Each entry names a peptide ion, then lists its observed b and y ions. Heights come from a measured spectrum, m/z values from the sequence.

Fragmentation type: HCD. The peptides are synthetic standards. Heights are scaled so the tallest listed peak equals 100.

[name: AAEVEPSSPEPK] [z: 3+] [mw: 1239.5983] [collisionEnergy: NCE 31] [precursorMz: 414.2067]
- 143.081 : 53.7 (b2)
- 147.113 : 9.6 (y1)
- 235.634 : 7.5 (y4 2+)
- 244.166 : 100.0 (y2)
- 272.124 : 18.9 (b3)
- 371.193 : 9.2 (b4)
- 373.208 : 3.0 (y3)
- 470.261 : 41.9 (y4)
- 500.235 : 1.3 (b5)
- 557.293 : 10.3 (y5)
- 644.325 : 12.1 (y6)
- 741.378 : 22.3 (y7)
- 870.420 : 3.6 (y8)
- 969.489 : 1.9 (y9)

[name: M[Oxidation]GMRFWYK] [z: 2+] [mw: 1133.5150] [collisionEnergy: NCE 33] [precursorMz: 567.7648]
- 147.113 : 100.0 (y1)
- 205.064 : 4.3 (b2)
- 310.176 : 52.4 (y2)
- 413.180 : 14.6 (b6 2+)
- 492.206 : 9.6 (b4)
- 494.247 : 8.4 (y7 2+)
- 496.255 : 5.9 (y3)
- 639.274 : 21.0 (b5)
- 643.324 : 4.1 (y4)
- 799.425 : 5.5 (y5)
- 825.353 : 58.3 (b6)
- 930.465 : 4.3 (y6)
- 987.487 : 13.4 (y7)
- 988.417 : 34.3 (b7)

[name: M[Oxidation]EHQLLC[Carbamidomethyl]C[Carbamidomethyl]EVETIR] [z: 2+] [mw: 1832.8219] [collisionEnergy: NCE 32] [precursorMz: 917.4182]
- 175.119 : 24.5 (y1)
- 389.251 : 23.8 (y3)
- 414.144 : 38.4 (b3)
- 518.293 : 10.9 (y4)
- 542.203 : 34.9 (b4)
- 617.362 : 12.8 (y5)
- 655.287 : 19.3 (b5)
- 768.371 : 17.8 (b6)
- 779.379 : 78.3 (y12 2+)
- 906.435 : 25.1 (y7)
- 1066.466 : 80.6 (y8)
- 1179.550 : 82.4 (y9)
- 1292.634 : 100.0 (y10)
- 1420.692 : 65.4 (y11)

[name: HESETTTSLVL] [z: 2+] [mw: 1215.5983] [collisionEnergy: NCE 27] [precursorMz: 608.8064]
- 132.102 : 10.8 (y1)
- 231.170 : 41.0 (y2)
- 267.109 : 2.0 (b2)
- 343.143 : 3.0 (b6 2+)
- 393.667 : 2.9 (b7 2+)
- 437.183 : 7.8 (b8 2+)
- 483.183 : 2.8 (b4)
- 493.725 : 7.3 (b9 2+)
- 543.259 : 8.3 (b10 2+)
- 584.231 : 4.9 (b5)
- 685.279 : 7.8 (b6)
- 786.326 : 9.8 (b7)
- 873.358 : 61.0 (b8)
- 986.443 : 100.0 (b9)
- 1085.511 : 17.8 (b10)

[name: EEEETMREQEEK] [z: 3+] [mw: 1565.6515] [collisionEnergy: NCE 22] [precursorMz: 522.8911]
- 147.113 : 1.7 (y1)
- 259.092 : 11.5 (b2)
- 276.155 : 4.8 (y2)
- 331.653 : 0.1 (y5 2+)
- 388.135 : 0.3 (b3)
- 405.198 : 2.1 (y3)
- 409.704 : 18.4 (y6 2+)
- 475.224 : 35.0 (y7 2+)
- 525.748 : 100.0 (y8 2+)
- 533.257 : 1.9 (y4)
- 590.269 : 67.0 (y9 2+)
- 654.790 : 80.3 (y10 2+)
- 662.299 : 3.4 (y5)
- 719.312 : 3.9 (y11 2+)
- 905.367 : 0.2 (b7)
- 1034.410 : 0.3 (b8)

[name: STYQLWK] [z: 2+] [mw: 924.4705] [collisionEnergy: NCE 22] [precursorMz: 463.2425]
- 147.113 : 12.7 (y1)
- 189.087 : 42.7 (b2)
- 333.192 : 14.4 (y2)
- 352.150 : 0.7 (b3)
- 369.203 : 17.6 (y5 2+)
- 419.727 : 9.8 (y6 2+)
- 446.276 : 11.5 (y3)
- 480.209 : 3.4 (b4)
- 574.335 : 17.3 (y4)
- 593.293 : 5.1 (b5)
- 737.398 : 100.0 (y5)
- 779.372 : 2.8 (b6)
- 838.446 : 6.2 (y6)

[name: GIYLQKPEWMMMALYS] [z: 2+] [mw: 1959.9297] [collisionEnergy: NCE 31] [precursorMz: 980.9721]
- 171.113 : 10.2 (b2)
- 269.113 : 67.2 (y2)
- 334.176 : 100.0 (b3)
- 382.197 : 5.3 (y3)
- 447.260 : 31.6 (b4)
- 558.298 : 26.6 (b9 2+)
- 575.319 : 31.7 (b5)
- 623.818 : 56.0 (b10 2+)
- 689.338 : 32.2 (b11 2+)
- 703.414 : 14.6 (b6)
- 754.859 : 11.4 (b12 2+)
- 790.377 : 6.8 (b13 2+)
- 929.509 : 12.1 (b8)
- 1115.588 : 38.6 (b9)
- 1246.629 : 80.7 (b10)
- 1377.669 : 53.0 (b11)
- 1386.625 : 2.8 (y11)
- 1508.710 : 7.5 (b12)
- 1579.747 : 18.8 (b13)
- 1692.831 : 5.8 (b14)

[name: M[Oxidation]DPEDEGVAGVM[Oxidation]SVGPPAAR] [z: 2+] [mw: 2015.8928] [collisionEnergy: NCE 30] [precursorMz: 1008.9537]
- 175.119 : 10.8 (y1)
- 246.156 : 7.9 (y2)
- 263.070 : 17.4 (b2)
- 360.122 : 3.6 (b3)
- 414.246 : 6.0 (y4)
- 489.165 : 7.9 (b4)
- 511.299 : 41.1 (y5)
- 568.320 : 100.0 (y6)
- 604.192 : 17.9 (b5)
- 667.389 : 13.0 (y7)
- 733.234 : 20.3 (b6)
- 754.421 : 24.4 (y8)
- 790.256 : 14.5 (b7)
- 877.923 : 54.0 (y18 2+)
- 889.324 : 27.5 (b8)
- 901.456 : 30.5 (y9)
- 960.362 : 18.2 (b9)
- 1017.383 : 2.5 (b10)
- 1057.546 : 58.1 (y11)
- 1116.451 : 3.3 (b11)
- 1128.583 : 88.5 (y12)
- 1227.651 : 10.0 (y13)
- 1284.673 : 37.1 (y14)
- 1413.715 : 10.7 (y15)
- 1528.742 : 9.1 (y16)

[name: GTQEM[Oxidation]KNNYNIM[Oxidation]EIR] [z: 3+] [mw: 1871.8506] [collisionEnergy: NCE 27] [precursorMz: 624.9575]
- 159.076 : 19.4 (b2)
- 175.119 : 21.0 (y1)
- 282.644 : 2.9 (y4 2+)
- 287.135 : 4.3 (b3)
- 288.203 : 29.2 (y2)
- 339.186 : 19.8 (y5 2+)
- 396.208 : 5.3 (y6 2+)
- 403.179 : 1.4 (b7 2+)
- 416.178 : 7.2 (b4)
- 417.246 : 23.1 (y3)
- 460.201 : 15.4 (b8 2+)
- 477.739 : 6.6 (y7 2+)
- 534.761 : 1.0 (y8 2+)
- 541.732 : 21.6 (b9 2+)
- 563.213 : 4.5 (b5)
- 564.281 : 91.6 (y4)
- 591.782 : 0.9 (y9 2+)
- 598.754 : 8.4 (b10 2+)
- 655.296 : 5.2 (b11 2+)
- 655.830 : 19.3 (y10 2+)
- 677.365 : 64.8 (y5)
- 691.308 : 2.9 (b6)
- 729.347 : 25.3 (y11 2+)
- 791.408 : 100.0 (y6)
- 793.869 : 34.8 (y12 2+)
- 805.351 : 6.8 (b7)
- 849.877 : 20.1 (b14 2+)
- 857.898 : 22.9 (y13 2+)
- 919.394 : 18.2 (b8)
- 954.471 : 15.2 (y7)
- 1068.514 : 5.7 (y8)
- 1082.457 : 4.5 (b9)
- 1182.557 : 5.4 (y9)
- 1196.500 : 3.6 (b10)
- 1309.584 : 0.9 (b11)
- 1310.652 : 1.3 (y10)